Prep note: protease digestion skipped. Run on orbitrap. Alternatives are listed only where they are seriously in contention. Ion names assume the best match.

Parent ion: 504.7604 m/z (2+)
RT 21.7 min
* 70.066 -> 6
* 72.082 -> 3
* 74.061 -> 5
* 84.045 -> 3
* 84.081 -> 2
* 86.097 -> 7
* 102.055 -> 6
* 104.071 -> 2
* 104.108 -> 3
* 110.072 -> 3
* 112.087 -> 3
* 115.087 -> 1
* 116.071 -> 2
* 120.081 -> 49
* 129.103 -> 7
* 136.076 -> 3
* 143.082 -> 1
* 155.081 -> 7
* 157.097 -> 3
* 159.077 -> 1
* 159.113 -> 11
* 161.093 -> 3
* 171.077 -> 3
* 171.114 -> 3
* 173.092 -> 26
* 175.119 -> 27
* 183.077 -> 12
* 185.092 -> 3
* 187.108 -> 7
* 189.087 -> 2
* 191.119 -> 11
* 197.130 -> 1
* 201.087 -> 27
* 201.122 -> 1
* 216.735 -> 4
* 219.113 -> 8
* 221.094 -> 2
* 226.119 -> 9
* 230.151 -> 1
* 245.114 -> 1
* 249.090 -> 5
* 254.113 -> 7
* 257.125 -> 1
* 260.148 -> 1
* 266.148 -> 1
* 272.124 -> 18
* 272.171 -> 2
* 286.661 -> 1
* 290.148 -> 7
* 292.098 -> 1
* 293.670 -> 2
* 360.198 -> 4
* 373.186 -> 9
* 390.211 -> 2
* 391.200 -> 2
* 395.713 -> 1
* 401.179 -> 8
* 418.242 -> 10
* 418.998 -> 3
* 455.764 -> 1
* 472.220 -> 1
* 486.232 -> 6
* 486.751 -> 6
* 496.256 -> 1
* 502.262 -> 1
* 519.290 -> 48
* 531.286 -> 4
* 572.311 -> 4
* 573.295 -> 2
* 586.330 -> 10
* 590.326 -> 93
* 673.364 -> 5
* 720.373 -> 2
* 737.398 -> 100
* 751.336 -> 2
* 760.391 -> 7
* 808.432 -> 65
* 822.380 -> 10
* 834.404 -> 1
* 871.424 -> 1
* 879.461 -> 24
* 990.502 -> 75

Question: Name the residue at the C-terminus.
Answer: Arginine, R.

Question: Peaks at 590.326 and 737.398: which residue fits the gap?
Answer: The peaks are 147.072 apart, matching phenylalanine (F) with residue mass 147.068.

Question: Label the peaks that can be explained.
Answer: y1 (175.119); y2 (290.148); y3 (418.242); y4 (519.290); y4^2 (260.148); y5 (590.326); y6 (737.398); y7 (808.432); y8 (879.461); b2 (201.087); b3 (272.124); b8 (834.404); y4-17 (502.262); y5-18 (572.311); y5-17 (573.295); y5-18^2 (286.661); y6-17 (720.373); y6-18^2 (360.198); y7-18^2 (395.713); b2-18 (183.077); b3-18 (254.113); b4-18 (401.179); b5-18 (472.220); a1 (102.055); a2 (173.092); int(AA-28) (115.087); int(AA) (143.082); int(AF-28) (191.119); int(AF) (219.113); int(TK) (230.151); int(AFAT) (391.200); imm. T (74.061); imm. E-18 (84.045); imm. K-17 (84.081); imm. R-17 (112.087); imm. F (120.081)

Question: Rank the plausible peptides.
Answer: EAAFATKDR (prob. 0.99)

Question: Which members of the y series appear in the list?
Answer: y1, y2, y3, y4, y5, y6, y7 and y8.